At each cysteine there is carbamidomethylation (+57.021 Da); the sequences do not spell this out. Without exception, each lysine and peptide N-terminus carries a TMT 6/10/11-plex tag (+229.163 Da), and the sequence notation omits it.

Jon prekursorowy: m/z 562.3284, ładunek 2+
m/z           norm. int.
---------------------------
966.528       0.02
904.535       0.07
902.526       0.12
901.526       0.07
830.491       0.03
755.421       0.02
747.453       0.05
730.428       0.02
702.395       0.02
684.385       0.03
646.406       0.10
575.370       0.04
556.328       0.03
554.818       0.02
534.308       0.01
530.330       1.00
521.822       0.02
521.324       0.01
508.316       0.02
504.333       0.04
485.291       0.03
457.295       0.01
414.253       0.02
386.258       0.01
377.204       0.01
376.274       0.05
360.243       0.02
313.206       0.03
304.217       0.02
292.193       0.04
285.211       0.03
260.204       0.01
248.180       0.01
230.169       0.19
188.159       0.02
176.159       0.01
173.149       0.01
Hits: {"SMASAAK": "tentative, 60%"}
Interpreted peaks: 230.169: cleaved tag, 376.274: y1

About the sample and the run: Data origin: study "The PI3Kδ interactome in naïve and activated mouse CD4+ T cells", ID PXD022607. Source species: Mus musculus. Sample conditions: material: CD4+ T cell blasts; extract: streptavidin affinity purification; mixed: p110δ-AviTag vs control pull-down, unstimulated vs TCR-stimulated. Digestion was done with trypsin. Which instrument and fragmentation? Q Exactive Plus and HCD.